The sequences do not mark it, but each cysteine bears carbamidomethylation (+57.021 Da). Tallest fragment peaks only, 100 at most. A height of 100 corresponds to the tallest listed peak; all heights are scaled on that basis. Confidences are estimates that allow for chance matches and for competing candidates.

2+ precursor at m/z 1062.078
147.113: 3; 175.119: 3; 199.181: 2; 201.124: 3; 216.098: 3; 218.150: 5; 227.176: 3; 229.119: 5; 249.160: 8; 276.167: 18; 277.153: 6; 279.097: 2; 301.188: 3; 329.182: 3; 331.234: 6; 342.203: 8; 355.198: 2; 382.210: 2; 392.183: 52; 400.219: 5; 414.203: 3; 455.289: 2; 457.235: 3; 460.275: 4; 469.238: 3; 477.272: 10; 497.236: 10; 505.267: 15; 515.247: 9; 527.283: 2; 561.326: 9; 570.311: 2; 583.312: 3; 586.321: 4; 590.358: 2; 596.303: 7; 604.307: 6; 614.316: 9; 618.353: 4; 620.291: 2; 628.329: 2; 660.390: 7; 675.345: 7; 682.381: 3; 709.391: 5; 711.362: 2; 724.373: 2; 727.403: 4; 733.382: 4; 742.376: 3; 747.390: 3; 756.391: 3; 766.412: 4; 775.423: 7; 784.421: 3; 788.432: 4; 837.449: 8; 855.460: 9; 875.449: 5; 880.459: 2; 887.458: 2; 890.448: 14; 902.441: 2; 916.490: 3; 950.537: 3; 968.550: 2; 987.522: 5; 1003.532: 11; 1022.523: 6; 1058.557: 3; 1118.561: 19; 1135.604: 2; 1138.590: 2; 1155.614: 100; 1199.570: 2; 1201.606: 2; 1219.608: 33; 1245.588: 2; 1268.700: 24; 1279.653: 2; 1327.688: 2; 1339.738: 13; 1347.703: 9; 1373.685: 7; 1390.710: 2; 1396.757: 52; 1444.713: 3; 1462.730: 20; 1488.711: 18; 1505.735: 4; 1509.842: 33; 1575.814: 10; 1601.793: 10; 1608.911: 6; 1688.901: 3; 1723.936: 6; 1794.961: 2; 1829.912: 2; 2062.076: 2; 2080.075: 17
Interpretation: TGGLADVLGALPAAQIAGGVDTR, 99%
Neutral mass: 2122.141 Da
Explained peaks:
- 175.119: y1
- 276.167: y2
- 604.307: y6
- 675.345: y7
- 788.432: y8
- 916.490: y9
- 987.522: y10
- 1058.557: y11
- 1155.614: y12
- 1268.700: y13
- 1339.738: y14
- 1396.757: y15
- 1509.842: y16
- 1608.911: y17
- 1723.936: y18
- 1794.961: y19
- 216.098: b3
- 329.182: b4
- 400.219: b5
- 515.247: b6
- 614.316: b7
- 727.403: b8
- 784.421: b9
- 855.460: b10
- 968.550: b11
- 1138.590: y12-NH3
- 382.210: b5-H2O
- 497.236: b6-H2O
- 596.303: b7-H2O
- 709.391: b8-H2O
- 766.412: b9-H2O
- 837.449: b10-H2O
- 950.537: b11-H2O
- 301.188: a4
- 586.321: a7

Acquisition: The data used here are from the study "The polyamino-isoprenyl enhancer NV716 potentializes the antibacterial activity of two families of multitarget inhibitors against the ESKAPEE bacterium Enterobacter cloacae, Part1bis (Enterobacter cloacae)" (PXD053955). Organism: Enterobacter cloacae. The sample: strain: ATCC 23355; material: cell lysate; extract: streptavidin enrichment of click-labelled proteins. Enzymatic digestion was performed using trypsin. Measurements were performed with Q Exactive Plus as the instrument. The peak lists were processed by MaxQuant, which moves fragments of known charge to their 1+ m/z.